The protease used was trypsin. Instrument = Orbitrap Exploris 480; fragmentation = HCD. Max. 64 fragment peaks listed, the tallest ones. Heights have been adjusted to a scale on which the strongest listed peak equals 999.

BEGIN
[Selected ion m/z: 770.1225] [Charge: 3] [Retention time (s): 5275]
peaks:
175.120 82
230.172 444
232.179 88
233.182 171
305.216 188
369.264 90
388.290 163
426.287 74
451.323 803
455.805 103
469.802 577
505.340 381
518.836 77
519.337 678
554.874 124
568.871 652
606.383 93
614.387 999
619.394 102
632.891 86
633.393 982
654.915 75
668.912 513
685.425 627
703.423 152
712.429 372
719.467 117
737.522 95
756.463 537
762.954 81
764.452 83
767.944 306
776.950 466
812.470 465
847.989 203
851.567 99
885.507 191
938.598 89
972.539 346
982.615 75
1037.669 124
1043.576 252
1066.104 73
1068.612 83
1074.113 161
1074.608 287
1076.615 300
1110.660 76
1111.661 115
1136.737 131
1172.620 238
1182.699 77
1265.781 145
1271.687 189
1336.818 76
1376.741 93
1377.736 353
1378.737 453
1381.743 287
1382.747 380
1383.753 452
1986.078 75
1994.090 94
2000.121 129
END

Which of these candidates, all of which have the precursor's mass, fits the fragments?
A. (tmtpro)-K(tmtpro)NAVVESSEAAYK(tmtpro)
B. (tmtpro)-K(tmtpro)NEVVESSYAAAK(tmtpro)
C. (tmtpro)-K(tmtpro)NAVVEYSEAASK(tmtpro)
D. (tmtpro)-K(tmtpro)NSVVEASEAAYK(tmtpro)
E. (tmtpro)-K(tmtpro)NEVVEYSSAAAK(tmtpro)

Final answer: D, (tmtpro)-K(tmtpro)NSVVEASEAAYK(tmtpro). Matched fragment ions of the b and y series: 16 for A, 5 for B, 5 for C, 27 for D and 5 for E.

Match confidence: very high
Fragment assignments:
* 305.216 = tag ion
* 369.264 = b1++
* 426.287 = b2++
* 451.323 = y1
* 469.802 = b3++
* 519.337 = b4++
* 568.871 = b5++
* 614.387 = y2
* 633.393 = b6++
* 668.912 = b7++
* 685.425 = y3
* 703.423 = b8-H2O++
* 712.429 = b8++
* 737.522 = b1
* 756.463 = y4
* 764.452 = precursor-NH3+++
* 767.944 = b9-H2O++
* 776.950 = b9++
* 812.470 = b10++
* 847.989 = b11++
* 851.567 = b2
* 885.507 = y5
* 938.598 = b3
* 972.539 = y6
* 1037.669 = b4
* 1043.576 = y7
* 1136.737 = b5
* 1172.620 = y8
* 1265.781 = b6
* 1271.687 = y9
* 1336.818 = b7